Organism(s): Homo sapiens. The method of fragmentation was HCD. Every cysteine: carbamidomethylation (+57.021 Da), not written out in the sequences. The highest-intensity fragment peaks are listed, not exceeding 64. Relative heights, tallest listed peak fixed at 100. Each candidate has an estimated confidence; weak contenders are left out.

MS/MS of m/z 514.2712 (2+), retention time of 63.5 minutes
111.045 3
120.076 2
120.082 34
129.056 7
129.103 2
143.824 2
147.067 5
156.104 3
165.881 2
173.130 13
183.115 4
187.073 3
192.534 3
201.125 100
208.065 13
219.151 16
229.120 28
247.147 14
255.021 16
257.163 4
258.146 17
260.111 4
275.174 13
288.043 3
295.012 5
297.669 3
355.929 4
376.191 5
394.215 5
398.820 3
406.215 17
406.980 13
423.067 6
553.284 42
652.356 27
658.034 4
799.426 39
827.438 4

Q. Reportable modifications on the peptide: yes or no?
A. No, there is none to report.

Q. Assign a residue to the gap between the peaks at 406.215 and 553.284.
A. Observed 147.069, residue mass 147.068, matched to phenylalanine (F).

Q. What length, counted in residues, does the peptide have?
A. A total of 8 residues.

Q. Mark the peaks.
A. y2 (275.174); y3 (406.215); y4 (553.284); y5 (652.356); y6 (799.426); b2 (229.120); b3 (376.191); y1-18 (129.103); y2-18 (257.163); y2-17 (258.146); a2 (201.125); int(FV-28) (219.151); int(FV) (247.147); int(MQ) (260.111); int(FVF) (394.215); imm(F) (120.082)

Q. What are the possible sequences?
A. DLFVFMQK 99%

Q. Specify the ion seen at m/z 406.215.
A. The annotation at m/z 406.215 is y3, which stands for the last 3 residues (MQK), charge 1+.

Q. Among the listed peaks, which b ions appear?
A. b2 and b3.

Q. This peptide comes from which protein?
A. AT-rich interactive domain-containing protein 3B (ARID3B, Q8IVW6), residues 224 to 231.